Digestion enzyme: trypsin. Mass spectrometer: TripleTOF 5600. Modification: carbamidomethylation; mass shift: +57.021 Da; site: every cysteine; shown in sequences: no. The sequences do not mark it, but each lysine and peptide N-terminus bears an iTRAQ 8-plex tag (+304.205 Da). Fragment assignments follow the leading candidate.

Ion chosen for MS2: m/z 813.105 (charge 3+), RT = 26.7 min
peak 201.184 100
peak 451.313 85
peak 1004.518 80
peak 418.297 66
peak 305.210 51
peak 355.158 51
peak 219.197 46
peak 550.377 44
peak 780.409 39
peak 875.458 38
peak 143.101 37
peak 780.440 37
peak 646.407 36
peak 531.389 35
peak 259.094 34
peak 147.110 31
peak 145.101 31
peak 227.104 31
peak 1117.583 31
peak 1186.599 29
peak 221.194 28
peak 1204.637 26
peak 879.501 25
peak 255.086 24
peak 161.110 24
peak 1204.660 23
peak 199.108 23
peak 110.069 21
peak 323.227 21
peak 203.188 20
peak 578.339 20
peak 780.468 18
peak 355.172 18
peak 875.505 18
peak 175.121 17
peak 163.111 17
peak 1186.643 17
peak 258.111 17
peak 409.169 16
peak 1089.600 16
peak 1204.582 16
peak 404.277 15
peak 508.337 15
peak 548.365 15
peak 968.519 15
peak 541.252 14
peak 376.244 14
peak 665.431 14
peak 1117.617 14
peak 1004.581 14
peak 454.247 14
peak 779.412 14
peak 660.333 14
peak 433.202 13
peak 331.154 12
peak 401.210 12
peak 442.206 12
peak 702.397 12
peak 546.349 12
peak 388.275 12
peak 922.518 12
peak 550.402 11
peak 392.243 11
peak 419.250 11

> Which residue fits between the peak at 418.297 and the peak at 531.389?
The distance between the peaks is 113.092, which fits the residue mass of leucine or isoleucine (L/I), 113.084.

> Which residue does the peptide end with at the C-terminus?
Lysine, written K.

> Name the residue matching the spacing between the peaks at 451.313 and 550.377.
Gap 99.064: valine (V), residue mass 99.068.

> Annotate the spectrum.
305.210 is intact tag, 355.158 is internal PEQ, 418.297 is b1, 451.313 is y1, 531.389 is b2, 550.377 is y2, 646.407 is b3, 780.440 is y4, 879.501 is y5, 1004.518 is b6, 1117.617 is b7, 1186.643 is b8-H2O, 1204.637 is b8

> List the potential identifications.
LLDNDELSPEQVN(deam)DVK [very likely]

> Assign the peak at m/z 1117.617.
m/z 1117.617 is assigned as b7, that is, the first 7 residues (LLDNDEL), charge 1+.

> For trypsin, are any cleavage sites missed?
No, none.